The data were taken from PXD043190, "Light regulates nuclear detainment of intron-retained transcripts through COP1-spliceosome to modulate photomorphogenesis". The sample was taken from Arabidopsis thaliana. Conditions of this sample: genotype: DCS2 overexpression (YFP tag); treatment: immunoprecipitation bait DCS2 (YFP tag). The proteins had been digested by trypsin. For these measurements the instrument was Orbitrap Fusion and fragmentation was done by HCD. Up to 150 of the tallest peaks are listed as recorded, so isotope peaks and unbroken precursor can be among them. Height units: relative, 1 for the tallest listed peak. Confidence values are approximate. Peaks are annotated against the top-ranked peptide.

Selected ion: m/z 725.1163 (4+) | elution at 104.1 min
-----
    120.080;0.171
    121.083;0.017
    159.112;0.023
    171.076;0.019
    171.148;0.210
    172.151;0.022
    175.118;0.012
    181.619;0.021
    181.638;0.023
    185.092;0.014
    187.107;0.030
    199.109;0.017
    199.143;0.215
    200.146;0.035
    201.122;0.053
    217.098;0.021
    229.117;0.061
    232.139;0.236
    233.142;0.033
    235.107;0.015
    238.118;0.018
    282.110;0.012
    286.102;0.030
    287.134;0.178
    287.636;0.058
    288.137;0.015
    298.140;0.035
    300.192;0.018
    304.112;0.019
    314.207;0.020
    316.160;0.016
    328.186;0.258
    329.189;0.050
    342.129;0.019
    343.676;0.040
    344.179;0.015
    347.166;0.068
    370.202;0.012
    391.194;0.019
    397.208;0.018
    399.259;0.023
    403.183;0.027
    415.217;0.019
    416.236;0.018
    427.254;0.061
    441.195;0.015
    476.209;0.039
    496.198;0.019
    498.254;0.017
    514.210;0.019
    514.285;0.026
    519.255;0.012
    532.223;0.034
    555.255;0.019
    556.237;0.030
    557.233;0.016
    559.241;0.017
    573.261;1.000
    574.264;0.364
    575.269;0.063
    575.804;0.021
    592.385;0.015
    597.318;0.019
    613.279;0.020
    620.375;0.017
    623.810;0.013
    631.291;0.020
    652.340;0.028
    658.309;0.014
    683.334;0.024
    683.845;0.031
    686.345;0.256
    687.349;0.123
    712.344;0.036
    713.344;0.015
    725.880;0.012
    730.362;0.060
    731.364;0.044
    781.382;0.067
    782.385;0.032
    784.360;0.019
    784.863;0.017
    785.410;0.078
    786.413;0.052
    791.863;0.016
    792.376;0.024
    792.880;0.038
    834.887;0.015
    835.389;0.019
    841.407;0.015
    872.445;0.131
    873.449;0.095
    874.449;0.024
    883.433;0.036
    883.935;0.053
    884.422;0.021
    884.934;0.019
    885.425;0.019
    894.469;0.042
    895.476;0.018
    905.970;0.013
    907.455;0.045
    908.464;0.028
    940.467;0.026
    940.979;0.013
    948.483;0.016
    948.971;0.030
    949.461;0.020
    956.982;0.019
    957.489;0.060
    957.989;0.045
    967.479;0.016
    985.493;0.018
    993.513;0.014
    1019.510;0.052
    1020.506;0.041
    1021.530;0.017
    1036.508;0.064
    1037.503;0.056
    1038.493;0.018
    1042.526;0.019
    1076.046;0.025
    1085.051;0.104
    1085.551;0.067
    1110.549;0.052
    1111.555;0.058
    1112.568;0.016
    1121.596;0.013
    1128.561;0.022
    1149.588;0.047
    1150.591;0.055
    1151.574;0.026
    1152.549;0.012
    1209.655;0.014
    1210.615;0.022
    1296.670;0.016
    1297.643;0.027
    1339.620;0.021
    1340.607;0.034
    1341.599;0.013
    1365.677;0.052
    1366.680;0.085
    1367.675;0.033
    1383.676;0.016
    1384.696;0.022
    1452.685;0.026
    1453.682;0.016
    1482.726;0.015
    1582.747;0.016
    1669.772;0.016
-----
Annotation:
y1 175.118
y2 232.139
y3 347.166
y4 476.209
y5 573.261
y5²⁺ 287.134
y6 686.345
y6²⁺ 343.676
y7 785.410
y8 872.445
y9 1019.510
y17²⁺ 956.982
b2 199.143
b3 328.186
b4 427.254
b5 514.285
b7 730.362
b17²⁺ 883.433
y5-H2O 555.255
y5-NH3 556.237
y17-NH3²⁺ 948.483
y20-NH3²⁺ 1076.046
b6-H2O 597.318
b7-H2O 712.344
b10-H2O 967.479
a2 171.148
a3 300.192
a4 399.259
VS-CO internal 159.112
PS internal 185.092
VS internal 187.107
VE-CO internal 201.122
FS-H2O internal 217.098
VE internal 229.117
FS internal 235.107
STD-H2O internal 286.102
STD internal 304.112
PED internal 342.129
VSTD internal 403.183
VEVS internal 415.217
PVDE internal 441.195
PSRPVD internal 652.340
immonium F 120.080
immonium F+i 121.083
a2+i 172.151
b2+i 200.146
y2+i 233.142
y5²⁺+i 287.636
y5²⁺+2i 288.137
b3+i 329.189
y6²⁺+i 344.179
y5+i 574.264
y5+2i 575.269
y6+i 687.349
b7-H2O+i 713.344
b7+i 731.364
y7+i 786.413
y8+i 873.449
y8+2i 874.449
b17²⁺+i 883.935
y9+i 1020.506
Proposed peptide: VVEVSTDPSAPSRPVDELFSVIPEDGR
Estimated confidence: very strong, 99%
Modifications: none
Theoretical neutral mass: 2896.4454 Da
Precursor mass error: -3.2 ppm
Explained intensity: 67%
Precursor neutral mass: 2896.436 Da
Residues whose order the peaks leave open: T6-D7, P8-A10, P11-E17